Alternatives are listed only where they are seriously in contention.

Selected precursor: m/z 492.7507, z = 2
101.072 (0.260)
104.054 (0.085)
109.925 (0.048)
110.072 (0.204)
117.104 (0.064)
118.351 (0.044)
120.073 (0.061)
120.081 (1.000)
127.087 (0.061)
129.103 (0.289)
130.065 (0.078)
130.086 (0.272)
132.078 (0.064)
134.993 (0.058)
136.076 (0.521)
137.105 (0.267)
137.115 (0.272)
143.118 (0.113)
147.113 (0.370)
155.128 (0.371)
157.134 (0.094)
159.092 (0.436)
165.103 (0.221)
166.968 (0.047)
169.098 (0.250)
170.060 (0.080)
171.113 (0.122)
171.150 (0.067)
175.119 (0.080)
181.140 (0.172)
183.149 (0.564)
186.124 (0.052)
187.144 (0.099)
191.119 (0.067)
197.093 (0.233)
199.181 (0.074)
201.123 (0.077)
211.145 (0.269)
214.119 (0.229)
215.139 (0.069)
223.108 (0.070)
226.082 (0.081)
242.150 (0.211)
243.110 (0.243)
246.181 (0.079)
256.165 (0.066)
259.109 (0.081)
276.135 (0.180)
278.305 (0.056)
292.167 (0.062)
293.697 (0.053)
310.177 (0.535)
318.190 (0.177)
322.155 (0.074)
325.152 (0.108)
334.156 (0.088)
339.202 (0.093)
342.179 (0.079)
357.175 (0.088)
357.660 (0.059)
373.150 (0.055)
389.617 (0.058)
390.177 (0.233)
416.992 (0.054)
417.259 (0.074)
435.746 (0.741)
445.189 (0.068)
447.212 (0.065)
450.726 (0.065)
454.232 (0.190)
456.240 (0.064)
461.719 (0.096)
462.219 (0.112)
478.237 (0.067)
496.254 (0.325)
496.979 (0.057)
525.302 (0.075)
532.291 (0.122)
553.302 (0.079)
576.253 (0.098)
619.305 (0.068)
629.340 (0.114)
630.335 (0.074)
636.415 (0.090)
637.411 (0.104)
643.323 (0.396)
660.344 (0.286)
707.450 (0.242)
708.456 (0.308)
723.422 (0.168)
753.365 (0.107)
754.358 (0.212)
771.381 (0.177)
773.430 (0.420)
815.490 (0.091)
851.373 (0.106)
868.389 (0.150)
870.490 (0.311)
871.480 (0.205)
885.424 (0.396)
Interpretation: VNQFWYK 99%
PTMs: none
Calculated mass: 983.4865 Da
Precursor error: +0.4 ppm
Explained intensity: 38%
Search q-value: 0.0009
Protein match: Crooked neck-like protein 1 (CRNKL1, Q9BZJ0)
Observed mass: 983.487 Da
Order not shown by the fragments: none
Labelled peaks: imm Q = 101.072, imm F = 120.081, y1-H2O = 129.103, y1-NH3 = 130.086, imm Y = 136.076, y1 = 147.113, imm W = 159.092, a2 = 186.124, b2-NH3 = 197.093, b2 = 214.119, y2-H2O = 292.167, y2 = 310.177, b3-NH3 = 325.152, b3 = 342.179, int(NQF) = 390.177, y3 = 496.254, int(NQFW) = 576.253, y4 = 643.323, y5-NH3 = 754.358, y5 = 771.381, y6-NH3 = 868.389, y6 = 885.424

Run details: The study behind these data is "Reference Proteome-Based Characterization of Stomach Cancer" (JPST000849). Biological source: Homo sapiens. Experimental condition: strain: SNU-1; material: cells; health: stomach cancer; fraction: fraction 7. enzyme=trypsin. Instrument: Q Exactive, HCD.